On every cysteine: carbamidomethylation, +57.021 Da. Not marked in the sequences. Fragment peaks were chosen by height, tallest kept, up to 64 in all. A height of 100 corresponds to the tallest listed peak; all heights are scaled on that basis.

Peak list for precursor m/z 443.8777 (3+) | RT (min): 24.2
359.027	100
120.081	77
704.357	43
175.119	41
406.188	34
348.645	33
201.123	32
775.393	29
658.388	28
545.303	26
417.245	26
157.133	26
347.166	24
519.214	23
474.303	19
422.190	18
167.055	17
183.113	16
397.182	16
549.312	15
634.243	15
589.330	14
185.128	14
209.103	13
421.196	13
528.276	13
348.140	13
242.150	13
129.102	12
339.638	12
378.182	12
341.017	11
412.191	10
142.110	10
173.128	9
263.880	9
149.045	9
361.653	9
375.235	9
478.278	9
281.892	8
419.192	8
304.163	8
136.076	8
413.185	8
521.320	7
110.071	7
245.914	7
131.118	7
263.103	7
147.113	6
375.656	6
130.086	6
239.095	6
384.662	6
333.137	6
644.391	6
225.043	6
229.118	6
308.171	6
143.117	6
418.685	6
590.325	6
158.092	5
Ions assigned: 175.119: y1 | 347.166: y3 | 519.214: y5 | 634.243: y6 | 209.103: b2 | 308.171: b3 | 478.278: b5 | 549.312: b6 | 158.092: y1-NH3 | 521.320: a6 | 242.150: internal GLA | 110.071: immonium H | 120.081: immonium F
Best hit: AHVGLAFDGDGDR
Certainty: 99%
Bonds covered: 8 of 12

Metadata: Protease for the digest: trypsin. Run on Q Exactive, fragmented with HCD.